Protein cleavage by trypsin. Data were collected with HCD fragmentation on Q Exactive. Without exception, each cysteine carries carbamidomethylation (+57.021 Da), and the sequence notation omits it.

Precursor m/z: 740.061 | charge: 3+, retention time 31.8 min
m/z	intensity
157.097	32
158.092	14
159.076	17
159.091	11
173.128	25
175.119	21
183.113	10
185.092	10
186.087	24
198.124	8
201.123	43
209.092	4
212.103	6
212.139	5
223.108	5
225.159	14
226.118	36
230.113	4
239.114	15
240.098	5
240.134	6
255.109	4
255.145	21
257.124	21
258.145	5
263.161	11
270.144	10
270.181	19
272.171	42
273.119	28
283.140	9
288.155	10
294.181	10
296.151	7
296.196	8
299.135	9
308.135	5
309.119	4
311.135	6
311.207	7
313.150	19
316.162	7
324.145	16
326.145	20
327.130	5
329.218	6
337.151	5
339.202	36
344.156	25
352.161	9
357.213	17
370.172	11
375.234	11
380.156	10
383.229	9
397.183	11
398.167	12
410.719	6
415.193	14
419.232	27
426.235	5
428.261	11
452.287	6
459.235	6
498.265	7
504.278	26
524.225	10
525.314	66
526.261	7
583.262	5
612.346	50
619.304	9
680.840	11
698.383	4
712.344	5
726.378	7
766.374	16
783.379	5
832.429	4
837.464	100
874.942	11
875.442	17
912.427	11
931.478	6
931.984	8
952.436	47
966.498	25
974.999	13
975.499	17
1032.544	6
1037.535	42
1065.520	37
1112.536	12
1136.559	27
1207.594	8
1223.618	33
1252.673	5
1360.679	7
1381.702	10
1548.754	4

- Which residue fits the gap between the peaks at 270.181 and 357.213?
  Delta = 87.032; match: serine (S) (residue mass 87.032).

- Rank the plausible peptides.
  GVISLSLSTHWAEPQSPGVPR, probability 0.99

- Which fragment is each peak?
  [(157.10, "b2"), (158.09, "y1-NH3"), (159.09, "imm(W)"), (173.13, "int IS-CO"), (175.12, "y1"), (183.11, "int IS-H2O"), (185.09, "int SP"), (198.12, "int PQ-CO"), (201.12, "int IS"), (226.12, "int PQ"), (239.11, "int TH"), (255.15, "y2-NH3"), (263.16, "y5++"), (270.14, "int SLS-H2O"), (270.18, "b3"), (272.17, "y2"), (288.16, "int SLS"), (296.15, "int HW-CO"), (308.14, "int STH-H2O"), (313.15, "int PQS"), (324.15, "int HW"), (326.15, "int STH"), (329.22, "a4"), (339.20, "b4-H2O"), (357.21, "b4"), (370.17, "int QSPG"), (410.72, "y8-NH3++"), (419.23, "y8++"), (428.26, "y4"), (452.29, "b5-H2O"), (524.23, "int HWAE"), (525.31, "y5"), (612.35, "y6"), (680.84, "y12++"), (766.37, "y14-NH3++"), (837.46, "y8"), (874.94, "y16++"), (875.44, "y16++ isotope"), (931.48, "y17++"), (931.98, "y17++ isotope"), (966.50, "y9"), (975.00, "y18++"), (975.50, "y18++ isotope"), (1037.54, "y10"), (1223.62, "y11"), (1252.67, "b12"), (1360.68, "y12"), (1381.70, "b13"), (1548.75, "y14")]

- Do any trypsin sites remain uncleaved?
  None.